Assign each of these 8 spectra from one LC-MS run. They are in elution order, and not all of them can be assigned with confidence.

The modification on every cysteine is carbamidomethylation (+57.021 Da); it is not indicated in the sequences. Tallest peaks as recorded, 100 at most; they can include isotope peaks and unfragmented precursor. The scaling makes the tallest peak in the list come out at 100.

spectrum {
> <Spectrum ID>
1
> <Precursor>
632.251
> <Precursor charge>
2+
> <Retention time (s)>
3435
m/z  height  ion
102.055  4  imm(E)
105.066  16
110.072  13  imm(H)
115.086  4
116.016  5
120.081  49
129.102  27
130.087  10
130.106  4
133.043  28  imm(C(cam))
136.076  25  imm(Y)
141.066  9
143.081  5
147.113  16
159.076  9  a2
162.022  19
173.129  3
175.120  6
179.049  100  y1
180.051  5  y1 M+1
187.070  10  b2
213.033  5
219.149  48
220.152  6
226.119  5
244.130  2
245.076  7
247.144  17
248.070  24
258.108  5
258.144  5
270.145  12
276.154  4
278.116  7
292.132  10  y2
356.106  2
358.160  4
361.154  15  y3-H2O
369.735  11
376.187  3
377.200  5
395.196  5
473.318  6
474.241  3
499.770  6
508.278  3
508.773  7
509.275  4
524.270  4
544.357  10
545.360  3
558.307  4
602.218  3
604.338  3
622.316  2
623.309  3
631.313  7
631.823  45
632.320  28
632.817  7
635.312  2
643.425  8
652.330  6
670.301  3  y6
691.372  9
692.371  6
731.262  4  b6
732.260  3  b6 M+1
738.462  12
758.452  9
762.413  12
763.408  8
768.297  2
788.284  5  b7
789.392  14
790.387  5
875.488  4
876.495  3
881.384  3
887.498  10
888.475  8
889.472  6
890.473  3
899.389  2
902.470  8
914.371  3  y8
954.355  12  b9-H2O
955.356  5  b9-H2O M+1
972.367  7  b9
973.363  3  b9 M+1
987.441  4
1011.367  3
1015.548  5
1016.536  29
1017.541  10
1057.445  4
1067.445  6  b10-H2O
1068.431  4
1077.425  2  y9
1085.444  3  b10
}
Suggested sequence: ADYDEHGPSIC, probability 0.99

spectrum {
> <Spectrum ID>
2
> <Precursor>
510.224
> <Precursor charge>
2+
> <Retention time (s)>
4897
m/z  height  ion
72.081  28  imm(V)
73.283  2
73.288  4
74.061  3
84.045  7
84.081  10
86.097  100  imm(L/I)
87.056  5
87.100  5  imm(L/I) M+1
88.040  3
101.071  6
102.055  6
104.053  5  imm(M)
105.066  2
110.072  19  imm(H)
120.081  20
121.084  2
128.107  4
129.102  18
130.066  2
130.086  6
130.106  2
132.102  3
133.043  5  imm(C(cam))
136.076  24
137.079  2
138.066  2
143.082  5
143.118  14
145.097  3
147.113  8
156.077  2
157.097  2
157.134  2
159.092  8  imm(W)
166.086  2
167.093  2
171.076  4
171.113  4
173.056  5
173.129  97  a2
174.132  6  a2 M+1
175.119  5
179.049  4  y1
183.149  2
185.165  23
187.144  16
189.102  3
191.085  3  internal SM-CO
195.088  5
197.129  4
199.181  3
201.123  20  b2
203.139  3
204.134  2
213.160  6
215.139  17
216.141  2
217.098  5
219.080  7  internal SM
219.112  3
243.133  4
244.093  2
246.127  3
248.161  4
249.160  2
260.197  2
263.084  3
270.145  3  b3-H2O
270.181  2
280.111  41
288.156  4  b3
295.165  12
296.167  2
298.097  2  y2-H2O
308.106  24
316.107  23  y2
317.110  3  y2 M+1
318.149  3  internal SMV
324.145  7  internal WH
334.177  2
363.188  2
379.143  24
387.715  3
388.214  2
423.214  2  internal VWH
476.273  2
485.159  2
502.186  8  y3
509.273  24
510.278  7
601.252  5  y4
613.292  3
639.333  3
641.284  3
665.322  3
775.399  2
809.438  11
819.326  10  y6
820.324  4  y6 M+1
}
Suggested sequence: SISMVWHC, probability 0.85

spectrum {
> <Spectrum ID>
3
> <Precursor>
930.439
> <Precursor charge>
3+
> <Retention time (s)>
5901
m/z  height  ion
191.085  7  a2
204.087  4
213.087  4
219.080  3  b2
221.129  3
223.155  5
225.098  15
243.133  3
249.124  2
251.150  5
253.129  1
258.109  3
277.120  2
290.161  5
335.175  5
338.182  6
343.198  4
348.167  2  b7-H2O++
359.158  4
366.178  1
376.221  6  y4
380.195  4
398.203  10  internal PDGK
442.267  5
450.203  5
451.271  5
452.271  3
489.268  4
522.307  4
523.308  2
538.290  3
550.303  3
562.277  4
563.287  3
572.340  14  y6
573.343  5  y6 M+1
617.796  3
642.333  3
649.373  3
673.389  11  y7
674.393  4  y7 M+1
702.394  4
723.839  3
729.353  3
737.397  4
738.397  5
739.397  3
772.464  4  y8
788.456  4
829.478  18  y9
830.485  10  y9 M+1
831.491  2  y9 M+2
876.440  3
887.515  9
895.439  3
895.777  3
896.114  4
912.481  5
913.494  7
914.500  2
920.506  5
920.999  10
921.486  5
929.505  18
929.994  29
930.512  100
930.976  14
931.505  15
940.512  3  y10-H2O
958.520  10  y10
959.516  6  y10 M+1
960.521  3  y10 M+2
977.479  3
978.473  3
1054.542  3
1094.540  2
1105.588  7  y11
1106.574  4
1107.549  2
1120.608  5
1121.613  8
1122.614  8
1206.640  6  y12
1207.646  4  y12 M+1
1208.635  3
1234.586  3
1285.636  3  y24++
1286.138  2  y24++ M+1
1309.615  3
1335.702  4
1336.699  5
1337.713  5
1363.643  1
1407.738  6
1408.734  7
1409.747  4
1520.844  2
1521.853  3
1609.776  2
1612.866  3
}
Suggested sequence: SMPDGKPFSFTEQ[Deamidated]ETFEGVTPVSAAK isolated at M+1, probability 0.80; or SMPDGKPFSFTEQETFEGVTPVSAAK isolated at M+2, probability 0.10

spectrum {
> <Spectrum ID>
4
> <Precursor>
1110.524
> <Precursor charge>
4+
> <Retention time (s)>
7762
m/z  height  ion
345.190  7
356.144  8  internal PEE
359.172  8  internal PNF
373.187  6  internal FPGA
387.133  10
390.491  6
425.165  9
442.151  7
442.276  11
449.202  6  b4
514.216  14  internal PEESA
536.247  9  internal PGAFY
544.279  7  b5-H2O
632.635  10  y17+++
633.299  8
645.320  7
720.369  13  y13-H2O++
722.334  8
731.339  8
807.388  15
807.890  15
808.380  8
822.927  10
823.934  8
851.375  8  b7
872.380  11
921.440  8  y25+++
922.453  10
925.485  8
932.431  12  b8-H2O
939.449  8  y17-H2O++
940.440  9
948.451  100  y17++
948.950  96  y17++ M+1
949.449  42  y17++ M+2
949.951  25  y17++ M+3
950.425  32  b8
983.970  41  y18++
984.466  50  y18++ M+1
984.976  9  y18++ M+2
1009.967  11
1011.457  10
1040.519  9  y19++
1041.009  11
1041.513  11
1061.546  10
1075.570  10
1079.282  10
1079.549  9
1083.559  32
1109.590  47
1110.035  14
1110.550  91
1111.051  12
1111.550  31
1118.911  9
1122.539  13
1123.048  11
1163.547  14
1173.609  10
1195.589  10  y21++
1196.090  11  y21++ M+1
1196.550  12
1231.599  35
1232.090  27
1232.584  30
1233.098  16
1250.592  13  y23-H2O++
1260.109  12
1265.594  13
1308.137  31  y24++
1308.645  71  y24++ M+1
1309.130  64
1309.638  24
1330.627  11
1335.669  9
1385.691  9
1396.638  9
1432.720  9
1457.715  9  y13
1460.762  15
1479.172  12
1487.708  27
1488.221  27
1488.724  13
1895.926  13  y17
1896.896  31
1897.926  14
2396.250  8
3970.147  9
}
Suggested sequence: ATFEICEVPEESAPNFPGAFYLAPPEDGSRPGTFMVNTYK isolated at M+3, probability 0.50; or ATFEICEVPEESAPN[Deamidated]FPGAFYLAPPEDGSRPGTFMVNTYK isolated at M+2, probability 0.40

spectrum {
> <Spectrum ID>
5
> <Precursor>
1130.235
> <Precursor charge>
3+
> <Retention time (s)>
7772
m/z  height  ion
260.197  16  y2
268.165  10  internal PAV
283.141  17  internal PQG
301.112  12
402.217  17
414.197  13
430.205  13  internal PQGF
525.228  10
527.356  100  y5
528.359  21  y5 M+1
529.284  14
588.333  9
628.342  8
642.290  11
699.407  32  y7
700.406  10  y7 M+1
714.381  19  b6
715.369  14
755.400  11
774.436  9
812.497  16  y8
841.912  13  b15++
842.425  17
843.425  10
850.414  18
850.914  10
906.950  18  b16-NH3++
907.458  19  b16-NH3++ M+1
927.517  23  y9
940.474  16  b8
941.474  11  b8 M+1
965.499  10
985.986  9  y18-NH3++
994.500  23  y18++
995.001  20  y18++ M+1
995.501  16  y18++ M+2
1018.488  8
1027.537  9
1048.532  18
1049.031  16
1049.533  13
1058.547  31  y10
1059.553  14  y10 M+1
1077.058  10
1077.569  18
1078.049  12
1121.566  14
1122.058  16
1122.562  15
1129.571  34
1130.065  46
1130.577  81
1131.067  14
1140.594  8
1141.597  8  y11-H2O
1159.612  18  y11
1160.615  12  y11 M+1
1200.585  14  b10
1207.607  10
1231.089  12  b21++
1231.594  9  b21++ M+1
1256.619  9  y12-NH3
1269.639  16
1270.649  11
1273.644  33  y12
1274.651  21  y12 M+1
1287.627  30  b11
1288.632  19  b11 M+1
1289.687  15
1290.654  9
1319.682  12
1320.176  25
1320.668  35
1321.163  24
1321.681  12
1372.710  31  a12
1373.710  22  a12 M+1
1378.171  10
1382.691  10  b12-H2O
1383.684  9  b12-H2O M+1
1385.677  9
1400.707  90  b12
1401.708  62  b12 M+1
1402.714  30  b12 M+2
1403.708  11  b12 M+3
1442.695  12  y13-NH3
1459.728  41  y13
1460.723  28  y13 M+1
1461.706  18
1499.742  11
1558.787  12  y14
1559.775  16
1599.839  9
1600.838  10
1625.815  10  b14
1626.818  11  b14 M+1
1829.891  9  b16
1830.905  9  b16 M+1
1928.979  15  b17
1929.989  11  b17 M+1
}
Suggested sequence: SVEEIRPEPYSLPQGFVWNTMDIGDPAVLK isolated at M+1, probability 0.99

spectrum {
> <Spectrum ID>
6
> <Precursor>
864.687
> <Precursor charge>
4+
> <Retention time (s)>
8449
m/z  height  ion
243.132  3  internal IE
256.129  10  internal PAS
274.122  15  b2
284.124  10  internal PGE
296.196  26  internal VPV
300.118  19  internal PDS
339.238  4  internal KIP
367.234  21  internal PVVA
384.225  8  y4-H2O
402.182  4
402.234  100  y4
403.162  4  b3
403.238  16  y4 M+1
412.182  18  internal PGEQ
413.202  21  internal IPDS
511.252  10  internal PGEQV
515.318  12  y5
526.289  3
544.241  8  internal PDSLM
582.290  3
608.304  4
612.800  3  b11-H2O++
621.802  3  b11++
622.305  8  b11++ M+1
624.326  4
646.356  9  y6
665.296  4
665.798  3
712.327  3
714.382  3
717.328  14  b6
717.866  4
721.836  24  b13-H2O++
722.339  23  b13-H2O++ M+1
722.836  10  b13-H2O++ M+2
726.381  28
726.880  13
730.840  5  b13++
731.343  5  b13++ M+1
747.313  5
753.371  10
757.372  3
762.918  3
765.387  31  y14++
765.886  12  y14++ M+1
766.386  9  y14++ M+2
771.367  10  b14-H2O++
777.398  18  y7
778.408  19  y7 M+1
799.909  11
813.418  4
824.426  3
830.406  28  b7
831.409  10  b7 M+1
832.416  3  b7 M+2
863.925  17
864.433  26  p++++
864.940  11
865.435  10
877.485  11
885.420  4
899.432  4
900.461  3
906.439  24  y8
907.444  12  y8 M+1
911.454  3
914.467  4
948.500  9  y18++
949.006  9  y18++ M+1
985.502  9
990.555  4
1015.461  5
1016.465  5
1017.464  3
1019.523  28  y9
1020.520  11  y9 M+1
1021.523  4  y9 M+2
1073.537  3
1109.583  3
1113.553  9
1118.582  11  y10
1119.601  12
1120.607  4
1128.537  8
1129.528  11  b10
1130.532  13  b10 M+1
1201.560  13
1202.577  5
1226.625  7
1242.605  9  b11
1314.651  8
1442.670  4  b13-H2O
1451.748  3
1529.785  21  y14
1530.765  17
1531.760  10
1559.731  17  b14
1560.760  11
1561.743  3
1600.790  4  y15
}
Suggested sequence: ICEEGKIPDSLMSVPVVAPGEQVIEMMIPASK isolated at M+1, probability 0.99

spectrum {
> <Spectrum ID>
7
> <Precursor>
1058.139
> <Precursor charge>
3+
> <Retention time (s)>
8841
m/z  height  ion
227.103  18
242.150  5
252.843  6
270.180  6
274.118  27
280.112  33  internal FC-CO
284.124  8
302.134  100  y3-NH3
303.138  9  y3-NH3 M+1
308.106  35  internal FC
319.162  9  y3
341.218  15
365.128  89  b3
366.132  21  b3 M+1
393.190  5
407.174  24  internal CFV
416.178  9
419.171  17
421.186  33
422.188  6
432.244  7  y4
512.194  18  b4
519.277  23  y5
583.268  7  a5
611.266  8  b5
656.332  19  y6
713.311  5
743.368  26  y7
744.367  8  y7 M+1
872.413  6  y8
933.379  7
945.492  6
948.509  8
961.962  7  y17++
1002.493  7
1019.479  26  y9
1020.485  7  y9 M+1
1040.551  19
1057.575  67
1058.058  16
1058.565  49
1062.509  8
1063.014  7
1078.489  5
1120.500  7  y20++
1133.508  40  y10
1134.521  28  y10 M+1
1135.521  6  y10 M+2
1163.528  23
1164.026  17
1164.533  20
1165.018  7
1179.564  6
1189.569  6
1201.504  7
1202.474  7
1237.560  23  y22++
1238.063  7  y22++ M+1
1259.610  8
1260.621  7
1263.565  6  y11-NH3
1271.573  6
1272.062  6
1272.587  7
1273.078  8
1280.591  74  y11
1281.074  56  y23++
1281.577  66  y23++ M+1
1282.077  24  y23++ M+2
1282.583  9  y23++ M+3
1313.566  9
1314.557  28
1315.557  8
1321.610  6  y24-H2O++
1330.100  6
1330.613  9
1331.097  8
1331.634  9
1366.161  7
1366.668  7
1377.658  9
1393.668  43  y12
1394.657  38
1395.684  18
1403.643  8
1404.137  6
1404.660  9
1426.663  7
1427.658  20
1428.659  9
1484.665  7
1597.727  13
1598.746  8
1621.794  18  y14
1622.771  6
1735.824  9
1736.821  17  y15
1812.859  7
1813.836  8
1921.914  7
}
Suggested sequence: GFCFVSFSDSDSVDN[Deamidated]ILFNFESHSLDGK isolated at M+1, probability 0.75; or GFCFVSFSDSDSVDNILFNFESHSLDGK isolated at M+2, probability 0.15

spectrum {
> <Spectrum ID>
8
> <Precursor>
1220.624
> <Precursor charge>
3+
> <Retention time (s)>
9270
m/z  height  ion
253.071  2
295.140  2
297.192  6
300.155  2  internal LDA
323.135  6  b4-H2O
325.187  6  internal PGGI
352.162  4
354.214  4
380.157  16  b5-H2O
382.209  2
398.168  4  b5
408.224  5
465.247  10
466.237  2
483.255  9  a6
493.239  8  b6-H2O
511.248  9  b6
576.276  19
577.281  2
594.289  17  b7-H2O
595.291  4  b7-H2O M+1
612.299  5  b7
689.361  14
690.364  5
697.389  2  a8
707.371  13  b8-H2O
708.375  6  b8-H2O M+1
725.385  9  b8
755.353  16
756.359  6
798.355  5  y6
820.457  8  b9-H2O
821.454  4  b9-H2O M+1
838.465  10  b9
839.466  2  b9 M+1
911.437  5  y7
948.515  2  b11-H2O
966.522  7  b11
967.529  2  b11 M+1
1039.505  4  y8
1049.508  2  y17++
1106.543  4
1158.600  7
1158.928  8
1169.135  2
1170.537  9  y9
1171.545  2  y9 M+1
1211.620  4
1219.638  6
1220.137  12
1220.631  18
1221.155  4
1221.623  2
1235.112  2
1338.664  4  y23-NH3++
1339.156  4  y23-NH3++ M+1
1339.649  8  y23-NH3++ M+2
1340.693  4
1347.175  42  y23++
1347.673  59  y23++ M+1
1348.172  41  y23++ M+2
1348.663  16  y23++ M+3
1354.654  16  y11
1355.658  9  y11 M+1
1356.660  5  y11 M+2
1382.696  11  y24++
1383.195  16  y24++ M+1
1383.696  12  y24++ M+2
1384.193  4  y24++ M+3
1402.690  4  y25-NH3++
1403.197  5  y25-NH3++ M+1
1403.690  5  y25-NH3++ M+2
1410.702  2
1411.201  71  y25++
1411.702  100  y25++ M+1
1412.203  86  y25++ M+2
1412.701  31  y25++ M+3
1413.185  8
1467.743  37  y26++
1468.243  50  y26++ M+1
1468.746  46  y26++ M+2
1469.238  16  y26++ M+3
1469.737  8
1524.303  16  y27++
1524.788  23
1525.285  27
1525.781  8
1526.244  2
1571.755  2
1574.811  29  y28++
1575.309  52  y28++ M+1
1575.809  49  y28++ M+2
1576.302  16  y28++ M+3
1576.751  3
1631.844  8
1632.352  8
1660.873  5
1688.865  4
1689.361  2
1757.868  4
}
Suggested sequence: EGPGGITLIGAPQGTVLTREELDAIMQIYNSMQR isolated at M+1, probability 0.90

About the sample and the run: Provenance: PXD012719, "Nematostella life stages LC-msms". The material is from Nematostella vectensis. Peptides were produced with trypsin as the protease. The measurements used Q Exactive as the mass spectrometer and HCD for fragmentation.